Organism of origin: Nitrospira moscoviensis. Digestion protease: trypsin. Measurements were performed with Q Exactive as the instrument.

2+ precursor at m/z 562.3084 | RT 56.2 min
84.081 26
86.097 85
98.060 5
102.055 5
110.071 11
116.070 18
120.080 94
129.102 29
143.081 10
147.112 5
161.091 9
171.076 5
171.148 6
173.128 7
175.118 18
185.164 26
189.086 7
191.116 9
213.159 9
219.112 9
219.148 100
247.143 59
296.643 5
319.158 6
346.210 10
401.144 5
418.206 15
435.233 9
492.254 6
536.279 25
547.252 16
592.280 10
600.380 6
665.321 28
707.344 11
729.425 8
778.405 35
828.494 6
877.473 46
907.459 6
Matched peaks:
175.118 y1
435.233 y3
536.279 y4
665.321 y5
778.405 y6
877.473 y7
247.143 b2
346.210 b3
418.206 y3-NH3
219.148 a2
185.164 internal VI-CO
213.159 internal VI
86.097 imm L/I
102.055 imm E
120.080 imm F
Interpretation: FVVIETPYR
Match confidence: 99%
Molecular formula: C54H82N12O14; Calculated mass: 1122.6073 Da; Precursor mass error: -4.5 ppm; Explained intensity: 70%; Cleavages seen: 6 of 8; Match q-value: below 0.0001; Source protein: Three-Cys-motif partner protein TcmP (NITMOv2_3048, A0A0K2GFT0); Position in protein: 313-321; Measured neutral mass: 1122.602 Da; Residues whose order the peaks leave open: F1-V2, P7-Y8